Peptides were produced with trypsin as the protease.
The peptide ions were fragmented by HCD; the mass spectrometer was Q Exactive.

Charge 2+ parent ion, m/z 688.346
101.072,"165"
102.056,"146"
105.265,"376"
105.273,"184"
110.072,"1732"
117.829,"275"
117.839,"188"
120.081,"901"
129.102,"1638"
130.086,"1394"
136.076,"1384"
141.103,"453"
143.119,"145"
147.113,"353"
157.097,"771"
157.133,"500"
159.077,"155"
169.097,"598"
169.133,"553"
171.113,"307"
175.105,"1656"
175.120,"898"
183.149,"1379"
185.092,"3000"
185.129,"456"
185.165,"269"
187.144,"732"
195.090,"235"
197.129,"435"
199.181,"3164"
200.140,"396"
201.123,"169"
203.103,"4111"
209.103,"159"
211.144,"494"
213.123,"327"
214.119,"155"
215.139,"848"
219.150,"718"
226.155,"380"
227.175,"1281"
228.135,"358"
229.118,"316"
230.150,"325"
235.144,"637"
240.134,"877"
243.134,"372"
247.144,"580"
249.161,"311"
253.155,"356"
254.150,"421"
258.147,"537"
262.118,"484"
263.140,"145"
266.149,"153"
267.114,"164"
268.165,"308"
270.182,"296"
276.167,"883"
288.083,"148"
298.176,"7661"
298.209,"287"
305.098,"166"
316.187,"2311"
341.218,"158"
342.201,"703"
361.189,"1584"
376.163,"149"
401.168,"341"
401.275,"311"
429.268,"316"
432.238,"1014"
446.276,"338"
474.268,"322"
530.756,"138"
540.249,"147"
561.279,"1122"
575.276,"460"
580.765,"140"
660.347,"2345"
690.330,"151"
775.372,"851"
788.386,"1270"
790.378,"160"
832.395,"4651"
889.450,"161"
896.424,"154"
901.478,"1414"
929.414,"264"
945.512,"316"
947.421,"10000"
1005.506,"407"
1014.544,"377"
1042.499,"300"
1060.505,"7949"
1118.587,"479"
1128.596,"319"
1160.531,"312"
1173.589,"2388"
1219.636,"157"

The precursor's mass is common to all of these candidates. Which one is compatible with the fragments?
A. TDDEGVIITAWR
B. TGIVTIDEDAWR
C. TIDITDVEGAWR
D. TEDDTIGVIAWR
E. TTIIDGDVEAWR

E.

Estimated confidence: 99%
Fragment matches: 175.12 y(1), 432.24 y(3), 561.28 y(4), 660.35 y(5), 775.37 y(6), 832.40 y(7), 947.42 y(8), 1060.51 y(9), 530.76 y(9) 2+, 1173.59 y(10), 203.10 b(2), 316.19 b(3), 429.27 b(4), 929.41 y(8)-H2O, 1042.50 y(9)-H2O, 185.09 b(2)-H2O, 298.18 b(3)-H2O, 401.28 a(4), 187.14 int TI-CO, 197.13 int TI-H2O, 199.18 int II-CO, 201.12 int ID-CO, 215.14 int TI, 227.18 int II, 229.12 int ID, 288.08 int DGD, 342.20 int IID, 401.17 int IDGD, 102.06 E immonium